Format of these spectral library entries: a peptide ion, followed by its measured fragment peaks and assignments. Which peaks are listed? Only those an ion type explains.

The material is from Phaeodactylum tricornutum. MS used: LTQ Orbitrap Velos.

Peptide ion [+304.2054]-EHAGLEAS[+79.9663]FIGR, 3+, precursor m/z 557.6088
102.054 5 E immonium
110.071 77 H immonium
143.118 3 int GL-28
171.113 3 int GL
175.119 12 y1
209.103 6 int HA
215.113 4 y2-17
232.140 16 y2
242.150 4 int AGL
277.154 3 b2-18^2
286.159 100 b2^2
305.216 3 whole tag
321.677 36 b3^2
345.223 7 y3
350.188 91 b4^2
406.255 3 a1
406.730 16 b5^2
434.251 81 b1
471.251 21 b6^2
492.292 10 y4
506.771 4 b7^2
524.950 19 precursor-98^3
525.286 30 precursor-98^3 isotope
541.279 12 b8-98^2
543.319 6 a2
561.313 17 y5-98
570.301 5 y11-98^2
570.802 6 y11-98^2 isotope
571.309 20 b2
632.350 48 y6-98
642.346 5 b3
699.366 10 b4
761.393 49 y7-98
874.477 18 y8-98
931.499 59 y9-98
1002.536 33 y10-98
1029.475 4 y9
Probability: 99%

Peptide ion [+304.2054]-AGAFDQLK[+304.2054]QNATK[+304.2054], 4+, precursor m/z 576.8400
101.071 10 Q immonium
244.093 9 int DQ
263.103 18 int FD
305.215 25 whole tag
376.247 26 b1
391.158 7 int FDQ
433.269 21 b2
451.315 100 y1
476.314 12 a3
504.305 82 b3
552.362 78 y2
623.402 34 y3
640.895 11 y6-17^2
649.404 45 y6^2
651.374 37 b4
675.406 12 int K[+304.2054]QN
697.432 10 y7-17^2
719.433 11 y4-18
720.423 69 b8^2
737.445 32 y4
766.402 44 b5
827.487 21 y9^2
847.496 11 y5-18
848.472 14 y5-17
865.501 23 y5
894.461 85 b6
1007.538 15 b7
Probability: 99%

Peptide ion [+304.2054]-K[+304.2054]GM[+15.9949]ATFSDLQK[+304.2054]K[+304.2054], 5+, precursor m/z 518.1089
101.071 11 Q immonium
305.205 12 whole tag
316.151 3 int SDL
369.255 23 b1^2
397.766 17 b2^2
442.309 67 y2^2
451.314 55 y1
471.284 27 b3^2
497.826 21 y3-17^2
506.338 41 y3^2
506.803 23 b4^2
548.322 25 b5-18^2
557.328 28 b5^2
562.880 13 y4^2
620.395 12 y5^2
621.858 4 b6-18^2
630.862 10 b6^2
655.401 5 y6-17^2
663.909 27 y6^2
674.381 6 b7^2
722.887 15 b8-18^2
728.932 5 y7-17^2
731.892 100 b8^2
737.445 16 y7^2
788.432 6 b9^2
Probability: 99%

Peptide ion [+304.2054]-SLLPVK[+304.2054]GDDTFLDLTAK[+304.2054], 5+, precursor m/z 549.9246
145.097 7 int TA-28
169.133 14 int PV-28
173.092 3 int TA
197.128 6 int PV
201.123 6 int LD-28
215.139 3 int LT
221.128 3 int TF-28
229.118 5 int LD
249.123 3 int TF
305.215 9 whole tag
312.204 4 y3^2
376.187 5 int FLD
389.131 4 int GDDT
392.242 27 b1
451.315 55 y1
477.331 15 a2
487.315 20 b2-18
505.325 100 b2
522.352 62 y2
590.415 8 a3
605.386 3 y3-18
618.410 59 b3
623.399 43 y3
623.918 12 b6^2
629.425 9 int PVK[+304.2054]
710.071 4 y14^3
720.378 4 int K[+304.2054]GDD
736.483 10 y4
767.453 5 b9^2
801.476 4 int PVK[+304.2054]GD
808.973 7 b10-18^2
817.981 10 b10^2
833.501 6 y5-18
851.510 12 y5
891.514 6 b11^2
916.500 6 int PVK[+304.2054]GDD
946.582 4 y6-18
964.596 6 y6
1005.572 8 b13^2
1006.069 11 b13^2 isotope
Probability: 99%

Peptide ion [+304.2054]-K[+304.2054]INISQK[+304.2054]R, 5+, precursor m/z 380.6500
175.119 4 y1
200.139 5 int IN-28
228.134 4 int IN
304.221 1 y2^2
359.725 1 y3-17^2
368.240 8 y3^2
369.254 100 b1^2
411.756 47 y4^2
417.279 1 b2-17^2
425.796 11 b2^2
459.291 1 y5-18^2
468.297 24 y5^2
482.818 18 b3^2
516.311 1 y6-18^2
516.806 11 y6-17^2
525.319 51 y6^2
573.348 6 y7-17^2
581.860 6 y7^2
590.392 2 y2-17
805.474 2 y4-17
822.500 2 y4
Probability: 99%

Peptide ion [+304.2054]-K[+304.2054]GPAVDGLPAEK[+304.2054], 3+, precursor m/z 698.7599
305.216 3 whole tag
369.259 7 b1^2
374.727 26 y4^2
397.765 5 b2^2
451.315 11 y1
481.813 4 b4^2
482.309 5 b4^2 isotope
531.347 20 b5^2
580.359 8 y2
588.861 44 b6^2
617.371 41 b7^2
651.393 8 y3
673.914 100 b8^2
692.751 12 precursor-18^3
737.508 6 b1
748.447 95 y4
757.957 6 b10^2
822.480 8 b11^2
918.553 18 y6
1033.581 10 y7
1176.720 6 b6
1300.738 3 y10
1346.819 16 b8
1357.759 4 y11
Probability: 99%